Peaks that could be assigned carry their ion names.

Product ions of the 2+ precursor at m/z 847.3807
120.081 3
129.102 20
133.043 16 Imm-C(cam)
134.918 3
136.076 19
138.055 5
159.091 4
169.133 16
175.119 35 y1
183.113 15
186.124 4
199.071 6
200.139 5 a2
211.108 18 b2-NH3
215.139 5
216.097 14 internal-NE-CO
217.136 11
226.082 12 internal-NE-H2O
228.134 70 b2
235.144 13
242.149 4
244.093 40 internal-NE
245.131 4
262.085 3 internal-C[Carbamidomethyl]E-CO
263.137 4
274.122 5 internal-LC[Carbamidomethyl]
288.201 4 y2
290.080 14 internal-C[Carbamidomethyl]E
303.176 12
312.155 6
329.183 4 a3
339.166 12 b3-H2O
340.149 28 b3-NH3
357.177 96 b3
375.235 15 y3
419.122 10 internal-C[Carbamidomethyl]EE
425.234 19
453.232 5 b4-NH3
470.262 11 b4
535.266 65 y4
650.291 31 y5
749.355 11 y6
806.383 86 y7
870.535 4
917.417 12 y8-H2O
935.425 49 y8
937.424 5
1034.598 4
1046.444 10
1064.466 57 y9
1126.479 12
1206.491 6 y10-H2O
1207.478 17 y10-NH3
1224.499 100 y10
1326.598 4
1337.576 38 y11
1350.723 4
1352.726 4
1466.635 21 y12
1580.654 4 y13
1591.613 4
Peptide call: INELC[Carbamidomethyl]EEGVDC[Carbamidomethyl]SIR - secure, 99%
Modified residues: carbamidomethylation on C5 and carbamidomethylation on C11 | Chemical formula: C67H112N20O27S2 | Explained intensity: 80% | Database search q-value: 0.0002 | Protein: Sushi, von Willebrand factor type A, EGF and pentraxin domain-containing protein 1 (DPMN_082738, A0A9D3Y9T2)

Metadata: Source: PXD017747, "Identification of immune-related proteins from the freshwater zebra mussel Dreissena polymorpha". Material from Dreissena polymorpha was analysed. Proteolysis: trypsin. The measurements were made on Q Exactive HF.